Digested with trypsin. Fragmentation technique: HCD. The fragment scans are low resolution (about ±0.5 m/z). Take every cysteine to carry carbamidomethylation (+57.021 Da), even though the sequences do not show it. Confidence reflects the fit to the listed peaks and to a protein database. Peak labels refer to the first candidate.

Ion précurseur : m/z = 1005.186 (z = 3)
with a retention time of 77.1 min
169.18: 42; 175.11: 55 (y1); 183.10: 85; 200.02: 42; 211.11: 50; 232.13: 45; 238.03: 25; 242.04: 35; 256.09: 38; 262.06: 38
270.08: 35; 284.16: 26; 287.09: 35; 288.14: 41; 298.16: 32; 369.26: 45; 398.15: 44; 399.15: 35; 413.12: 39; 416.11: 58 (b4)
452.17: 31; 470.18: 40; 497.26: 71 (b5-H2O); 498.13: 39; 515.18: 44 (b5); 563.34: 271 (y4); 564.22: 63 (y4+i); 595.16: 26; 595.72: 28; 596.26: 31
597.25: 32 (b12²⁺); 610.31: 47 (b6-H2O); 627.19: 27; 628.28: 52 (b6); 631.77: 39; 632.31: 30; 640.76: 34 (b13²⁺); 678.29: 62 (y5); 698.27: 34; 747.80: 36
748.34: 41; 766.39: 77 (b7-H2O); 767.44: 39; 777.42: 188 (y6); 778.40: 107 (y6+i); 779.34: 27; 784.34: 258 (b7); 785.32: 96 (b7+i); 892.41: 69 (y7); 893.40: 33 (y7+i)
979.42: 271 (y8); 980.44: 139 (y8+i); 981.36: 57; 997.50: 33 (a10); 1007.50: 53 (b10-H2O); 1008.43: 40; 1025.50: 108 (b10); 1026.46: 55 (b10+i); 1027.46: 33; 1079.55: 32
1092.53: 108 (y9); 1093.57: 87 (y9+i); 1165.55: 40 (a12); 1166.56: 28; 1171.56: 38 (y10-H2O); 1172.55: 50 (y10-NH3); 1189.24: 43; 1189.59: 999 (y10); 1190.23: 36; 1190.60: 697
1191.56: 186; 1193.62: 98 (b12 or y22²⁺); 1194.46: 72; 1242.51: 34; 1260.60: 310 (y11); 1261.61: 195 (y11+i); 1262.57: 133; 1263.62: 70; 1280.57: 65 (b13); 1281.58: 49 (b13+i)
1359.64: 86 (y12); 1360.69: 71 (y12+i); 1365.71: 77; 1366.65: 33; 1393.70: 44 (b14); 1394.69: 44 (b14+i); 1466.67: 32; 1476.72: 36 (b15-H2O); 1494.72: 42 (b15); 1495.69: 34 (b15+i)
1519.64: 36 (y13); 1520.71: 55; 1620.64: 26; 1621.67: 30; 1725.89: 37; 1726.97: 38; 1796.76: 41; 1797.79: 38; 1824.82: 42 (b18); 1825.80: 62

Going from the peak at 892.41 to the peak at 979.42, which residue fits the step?
The spacing comes out at 87.01. That corresponds to serine (S), residue mass 87.03.

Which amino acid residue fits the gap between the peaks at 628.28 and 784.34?
gap=156.06; residue=arginine (R); residue mass=156.10

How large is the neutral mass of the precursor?
It comes to 3012.536 Da, via (m/z − 1.00728) × 3.

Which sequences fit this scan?
ESAQVLRPGSPASLTCVAPLSDVDFQLR
Confidence: 0.95

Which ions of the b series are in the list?
b4, b5, b6, b7, b10, b12, b13, b14, b15 and b18.

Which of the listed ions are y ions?
y1, y4, y5, y6, y7, y8, y9, y10, y11, y12 and y13.